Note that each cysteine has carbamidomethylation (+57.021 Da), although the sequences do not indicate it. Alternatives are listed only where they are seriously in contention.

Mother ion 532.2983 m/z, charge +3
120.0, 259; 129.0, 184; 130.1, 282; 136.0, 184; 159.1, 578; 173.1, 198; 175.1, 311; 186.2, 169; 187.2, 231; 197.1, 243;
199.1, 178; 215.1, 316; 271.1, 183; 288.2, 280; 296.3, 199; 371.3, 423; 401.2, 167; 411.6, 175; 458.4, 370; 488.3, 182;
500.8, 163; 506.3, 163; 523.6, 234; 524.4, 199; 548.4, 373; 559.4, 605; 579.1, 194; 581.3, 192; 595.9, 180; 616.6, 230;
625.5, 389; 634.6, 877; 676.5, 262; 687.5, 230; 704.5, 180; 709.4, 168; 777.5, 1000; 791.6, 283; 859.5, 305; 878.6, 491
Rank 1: LTLPPTLGDQTSPVR (99%)
Modified residues: none
Chemical formula: C70H119N19O23
Calculated mass: 1593.8726 Da
Share of listed intensity explained: 34%
Cleavages seen: 8 of 14
Source protein: Protein kinase (TGME49_231070, S8F667)
Location: 502-516
Protein's organism: Toxoplasma gondii
Residues the ladder does not order: L1-T2, P4-L7, G8-D9, P13-V14
Annotation: [(175.1, "y1+"), (186.2, "y3++"), (187.2, "a2+"), (197.1, "b2-H2O+"), (215.1, "b2+"), (371.3, "y3+"), (458.4, "y4+"), (559.4, "y5+"), (634.6, "y12++"), (687.5, "y6+"), (859.5, "y8+")]

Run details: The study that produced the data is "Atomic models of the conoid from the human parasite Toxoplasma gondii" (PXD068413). This one is from Toxoplasma gondii. Enzyme: trypsin. Instrument for these spectra: Orbitrap Eclipse. The fragment scans are low resolution (about ±0.5 m/z).